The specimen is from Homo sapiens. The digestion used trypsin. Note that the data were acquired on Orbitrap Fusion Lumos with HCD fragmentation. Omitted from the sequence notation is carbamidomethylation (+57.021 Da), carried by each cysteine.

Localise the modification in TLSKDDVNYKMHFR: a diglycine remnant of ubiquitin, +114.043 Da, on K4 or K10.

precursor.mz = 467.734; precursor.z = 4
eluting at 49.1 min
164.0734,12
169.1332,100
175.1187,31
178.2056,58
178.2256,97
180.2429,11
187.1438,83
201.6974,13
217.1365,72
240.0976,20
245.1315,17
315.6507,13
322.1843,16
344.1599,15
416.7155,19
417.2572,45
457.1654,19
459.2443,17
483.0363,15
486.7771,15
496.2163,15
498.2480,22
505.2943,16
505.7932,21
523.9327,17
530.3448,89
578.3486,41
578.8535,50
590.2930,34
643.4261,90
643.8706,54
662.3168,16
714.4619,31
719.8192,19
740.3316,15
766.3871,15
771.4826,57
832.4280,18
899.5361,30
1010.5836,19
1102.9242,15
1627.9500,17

Placement on K10 fits y5 2+ at 416.7155, y10 2+ at 719.8192 and y5 at 832.4280; placement on K4 does not. The modification resides on K10; written in full, TLSKDDVNYK[+114.0429]MHFR.

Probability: 99%
Fragment ions: 175.1187 y1 +R, 322.1843 y2 +F, 459.2443 y3 +H, 590.2930 y4 +M, 832.4280 y5 +K[+114.0429], 416.7155 y5 2+, 498.2480 y6 2+ +Y, 662.3168 y9 2+ +DVN, 719.8192 y10 2+ +D, 187.1438 a2